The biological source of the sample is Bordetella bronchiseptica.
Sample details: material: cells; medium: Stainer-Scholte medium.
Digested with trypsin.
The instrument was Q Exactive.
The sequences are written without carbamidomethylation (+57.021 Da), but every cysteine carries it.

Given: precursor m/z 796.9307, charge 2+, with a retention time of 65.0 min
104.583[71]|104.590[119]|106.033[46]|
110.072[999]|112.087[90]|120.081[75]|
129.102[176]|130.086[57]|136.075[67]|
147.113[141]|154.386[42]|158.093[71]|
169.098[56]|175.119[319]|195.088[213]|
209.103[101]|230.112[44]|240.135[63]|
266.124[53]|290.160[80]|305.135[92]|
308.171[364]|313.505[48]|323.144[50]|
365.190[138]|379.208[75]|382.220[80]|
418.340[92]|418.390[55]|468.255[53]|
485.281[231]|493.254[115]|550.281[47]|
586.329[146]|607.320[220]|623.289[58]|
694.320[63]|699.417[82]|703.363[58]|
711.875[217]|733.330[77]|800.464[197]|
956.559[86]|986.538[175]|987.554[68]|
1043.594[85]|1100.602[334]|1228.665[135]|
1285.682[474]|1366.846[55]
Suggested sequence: VAHGQGSGVTLTPAAAR [99%]
Modifications: none; Precursor mass error: +2.4 ppm; Explained intensity: 72%; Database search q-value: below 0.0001; Protein match: Transport protein (BB3708, A0A0H3LYX8); Position in protein: 176-192; Residues the ladder does not order: V1-A2, P13-A16
Annotation: imm. H at 110.072; imm. R-17 at 112.087; y1-17 at 158.093; int. PA at 169.098; y1 at 175.119; int. HG at 195.088; int. AH at 209.103; int. PAA at 240.135; int. AHG at 266.124; b3-18 at 290.160; b3 at 308.171; int. HGQ at 323.144; b4 at 365.190; y5-17 at 468.255; y5 at 485.281; b5 at 493.254; b6 at 550.281; y6 at 586.329; b8 at 694.320; y7 at 699.417; y15-17^2 at 703.363; y15^2 at 711.875; y8 at 800.464; y10 at 956.559; y11 at 1043.594; y12 at 1100.602; y13 at 1228.665; y14 at 1285.682